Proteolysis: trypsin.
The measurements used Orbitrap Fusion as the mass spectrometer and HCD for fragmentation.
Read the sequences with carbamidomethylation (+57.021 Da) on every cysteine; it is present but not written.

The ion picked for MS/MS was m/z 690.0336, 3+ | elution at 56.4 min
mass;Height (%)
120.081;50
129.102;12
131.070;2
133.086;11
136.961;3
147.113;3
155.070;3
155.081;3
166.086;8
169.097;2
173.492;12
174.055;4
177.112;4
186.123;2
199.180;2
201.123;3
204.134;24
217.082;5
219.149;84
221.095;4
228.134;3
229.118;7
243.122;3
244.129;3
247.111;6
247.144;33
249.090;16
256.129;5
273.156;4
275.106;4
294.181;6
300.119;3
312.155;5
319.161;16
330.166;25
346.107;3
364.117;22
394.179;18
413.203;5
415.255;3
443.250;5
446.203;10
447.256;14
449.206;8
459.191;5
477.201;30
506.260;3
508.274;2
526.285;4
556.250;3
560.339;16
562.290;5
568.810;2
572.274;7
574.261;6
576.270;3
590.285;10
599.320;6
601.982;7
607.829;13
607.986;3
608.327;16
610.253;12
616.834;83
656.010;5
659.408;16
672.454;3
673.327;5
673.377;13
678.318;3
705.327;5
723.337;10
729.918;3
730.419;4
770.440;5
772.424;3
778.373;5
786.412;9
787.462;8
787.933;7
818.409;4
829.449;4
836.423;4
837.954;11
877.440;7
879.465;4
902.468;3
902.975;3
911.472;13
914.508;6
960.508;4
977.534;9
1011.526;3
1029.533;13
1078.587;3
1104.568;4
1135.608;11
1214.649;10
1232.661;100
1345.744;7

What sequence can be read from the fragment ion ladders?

Taking the precursor at m/z 690.0336 with its charge of 3+, we get a neutral mass of 2067.079 Da.

Start at 19.018 (water plus a proton) and follow the y series from the C-terminus:
y1 147.113: +128.095 = K
y2 204.134: +57.021 = G
y3 319.161: +115.027 = D
y4 447.256: +128.095 = K
y5 560.339: +113.083 = L/I
y6 659.408: +99.069 = V
y7 787.462: +128.054 = Q
y8 977.534: +190.072 = W(+3.99)
y9 1078.587: +101.053 = T
y10 1135.608: +57.021 = G
y11 1232.661: +97.053 = P
y12 1345.744: +113.083 = L/I
From: last y ion; to: whole peptide (MH+); difference: 722.34 = a gap that this step does not resolve

In the b series, reading runs from the N-terminus and begins at a proton (1.007):
b2 247.144: +246.137 = a gap (could be F + V, in either order)
b3 394.179: +147.035 = M(+15.99)
b5 610.253: +216.074 = a gap (could be D + T, or E + S, in either order)
b6 723.337: +113.084 = L/I
b7 836.423: +113.086 = L/I

What the steps support is [246.137]M(ox)[216.074]LLPGTW(kyn)QVLKDGK; they leave the rest open. L stands for leucine or isoleucine, which have the same mass.

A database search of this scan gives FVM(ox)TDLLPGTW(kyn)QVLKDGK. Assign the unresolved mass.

The gap of 246.137 is FV, calculated 246.137.
The gap of 216.074 is TD, calculated 216.075.
Whole peptide: calculated 2067.071 Da, measured 2067.079.

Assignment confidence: probable
Peak identities:
y1 147.113
y2 204.134
y3 319.161
y4 447.256
y5 560.339
y6 659.408
y7 787.462
y8 977.534
y9 1078.587
y10 1135.608
y11 1232.661
y11^2+ 616.834
y12 1345.744
y12^2+ 673.377
y13^2+ 729.918
y15^2+ 837.954
y16^2+ 911.472
y16^3+ 607.986
b2 247.144
b3 394.179
b5 610.253
b6 723.337
b7 836.423
y1-18 129.102
y2-18 186.123
y7-17 770.440
y8-17 960.508
y11-18 1214.649
y11-18^2+ 607.829
y11-17^2+ 608.327
y15-17^2+ 829.449
y16-18^2+ 902.468
b6-18 705.327
b7-64 772.424
b7-18 818.409
a2 219.149
internal-PG 155.081
internal-DL-28 201.123
internal-TD 217.082
internal-M(ox)T-28 221.095
internal-QV 228.134
internal-DL 229.118
internal-KD 244.129
internal-VM(ox) 247.111
internal-M(ox)T 249.090
internal-PGT 256.129
internal-TDL-18 312.155
internal-TDL 330.166
internal-M(ox)TD-18 346.107
internal-M(ox)TD 364.117
internal-TDLL 443.250
internal-PGTW(kyn) 446.203
internal-M(ox)TDL 477.201
internal-PGTW(kyn)Q 574.261
internal-PGTW(kyn)QV 673.327
imm(F) 120.081
y13^2+ iso1 730.419
y16-18^2+ iso1 902.975